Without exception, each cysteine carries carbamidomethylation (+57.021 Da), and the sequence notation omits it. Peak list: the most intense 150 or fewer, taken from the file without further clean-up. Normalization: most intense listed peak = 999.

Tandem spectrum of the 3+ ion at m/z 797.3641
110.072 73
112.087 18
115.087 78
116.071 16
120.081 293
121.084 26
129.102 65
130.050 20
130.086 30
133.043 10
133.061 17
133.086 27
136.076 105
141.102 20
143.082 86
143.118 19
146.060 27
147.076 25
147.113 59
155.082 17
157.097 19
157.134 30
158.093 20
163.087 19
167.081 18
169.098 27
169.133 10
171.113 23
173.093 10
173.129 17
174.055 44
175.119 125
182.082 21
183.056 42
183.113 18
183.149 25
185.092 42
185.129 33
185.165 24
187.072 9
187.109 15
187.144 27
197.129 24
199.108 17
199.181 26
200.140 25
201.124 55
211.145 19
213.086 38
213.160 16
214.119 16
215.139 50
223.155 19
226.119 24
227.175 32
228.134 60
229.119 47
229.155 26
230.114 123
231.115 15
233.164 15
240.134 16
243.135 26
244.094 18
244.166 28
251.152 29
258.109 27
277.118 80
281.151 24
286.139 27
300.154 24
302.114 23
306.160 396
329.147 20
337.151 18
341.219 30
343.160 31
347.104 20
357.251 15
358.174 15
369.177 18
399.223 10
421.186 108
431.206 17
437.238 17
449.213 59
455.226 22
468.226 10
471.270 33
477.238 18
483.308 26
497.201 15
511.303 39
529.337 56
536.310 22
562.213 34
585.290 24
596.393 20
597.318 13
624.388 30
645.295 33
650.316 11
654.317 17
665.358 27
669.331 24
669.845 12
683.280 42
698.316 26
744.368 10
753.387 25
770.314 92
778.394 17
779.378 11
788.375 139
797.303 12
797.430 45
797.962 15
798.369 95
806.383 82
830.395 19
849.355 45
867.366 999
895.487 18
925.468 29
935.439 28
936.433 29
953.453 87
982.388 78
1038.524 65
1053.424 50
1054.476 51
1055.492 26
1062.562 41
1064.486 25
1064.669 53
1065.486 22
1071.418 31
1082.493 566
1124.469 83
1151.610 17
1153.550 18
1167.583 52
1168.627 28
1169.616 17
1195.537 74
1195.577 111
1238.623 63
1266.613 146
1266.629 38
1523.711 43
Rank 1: EYRPPYFELAAADPSFDDMR
Certainty: 99%
Could also be: nothing close
Theoretical neutral mass: 2389.0685 Da
Intensity explained: 63%
Backbone bonds with an ion: 14 of 19
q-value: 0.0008
Order not fixed by the main ion series: E1-R3, P4-Y6, F16-D17
Fragment matches: imm(R-NH3) 112.087 | int. AA-CO 115.087 | imm(F) 120.081 | imm(F) iso1 121.084 | imm(Y) 136.076 | int. AA 143.082 | int. PS-CO 157.097 | int. LA-CO 157.134 | y1-NH3 158.093 | int. PS-H2O 167.081 | y1 175.119 | int. PS 185.092 | int. LA 185.129 | int. AD 187.072 | int. DP 213.086 | int. AAA 214.119 | int. EL-CO 215.139 | int. EL 243.135 | int. AAD 258.109 | int. FE 277.118 | y2 306.160 | int. AAAD 329.147 | int. PPY 358.174 | y3 421.186 | b3-H2O 431.206 | b3 449.213 | b7-H2O^2 468.226 | int. PSFDD 562.213 | int. PYFEL 650.316 | b11^2 669.331 | y5 683.280 | y6 770.314 | b6-H2O 788.375 | b6 806.383 | y7-H2O 849.355 | y7 867.366 | b7-H2O 935.439 | b7-NH3 936.433 | b7 953.453 | y8 982.388 | y9 1053.424 | b8-H2O 1064.486 | b8-H2O iso1 1065.486 | b8 1082.493 | y10 1124.469 | a9 1167.583 | precursor^2 1195.537 | b9 1195.577 | a10 1238.623 | b10 1266.613 | b13 1523.711

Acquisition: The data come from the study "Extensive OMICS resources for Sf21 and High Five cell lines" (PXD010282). The study's record names Spodoptera frugiperda and Trichoplusia ni. Experimental condition: strain: Sf21; material: cells; extract: tryptic peptides, high pH reversed-phase prefractionated; method: MaxQuant Andromeda peak list, HCD FTMS. The protein sample was treated with trypsin for digestion. These are deconvoluted peaks, so an ion of higher charge, the precursor included, can appear at its 1+ m/z.